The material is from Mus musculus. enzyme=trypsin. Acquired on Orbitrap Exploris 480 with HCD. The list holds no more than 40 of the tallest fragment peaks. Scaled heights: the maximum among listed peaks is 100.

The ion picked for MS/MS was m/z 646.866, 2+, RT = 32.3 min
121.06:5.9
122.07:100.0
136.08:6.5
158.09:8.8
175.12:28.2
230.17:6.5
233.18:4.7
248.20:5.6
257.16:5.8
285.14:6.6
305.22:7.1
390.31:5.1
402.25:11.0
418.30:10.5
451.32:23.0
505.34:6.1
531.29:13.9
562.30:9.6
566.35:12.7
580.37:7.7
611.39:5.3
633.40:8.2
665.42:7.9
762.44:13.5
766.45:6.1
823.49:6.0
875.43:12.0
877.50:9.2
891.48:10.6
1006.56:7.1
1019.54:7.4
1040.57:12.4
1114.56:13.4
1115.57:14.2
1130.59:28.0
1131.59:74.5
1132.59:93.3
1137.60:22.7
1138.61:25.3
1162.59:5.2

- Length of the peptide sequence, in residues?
  Its length is 8 residues.

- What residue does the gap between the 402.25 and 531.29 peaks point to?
  Subtraction gives 129.04, which matches the residue mass of glutamate (E) (129.04).

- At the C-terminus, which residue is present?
  R = arginine.

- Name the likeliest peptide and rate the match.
  1. [TMTpro]-LSQEEQVR 0.99

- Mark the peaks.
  [(175.12, "y1"), (531.29, "y4"), (762.44, "b4"), (875.43, "y7"), (402.25, "y3"), (891.48, "b5"), (418.30, "b1"), (158.09, "y1-NH3"), (633.40, "b3"), (1019.54, "b6"), (305.22, "cleaved tag"), (505.34, "b2"), (257.16, "y2-NH3"), (390.31, "a1")]

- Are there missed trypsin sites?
  None.

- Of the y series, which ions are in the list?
  y1, y3, y4 and y7.

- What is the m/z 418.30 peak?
  Peak m/z 418.30 -> b1: the first residue (L), charge 1+.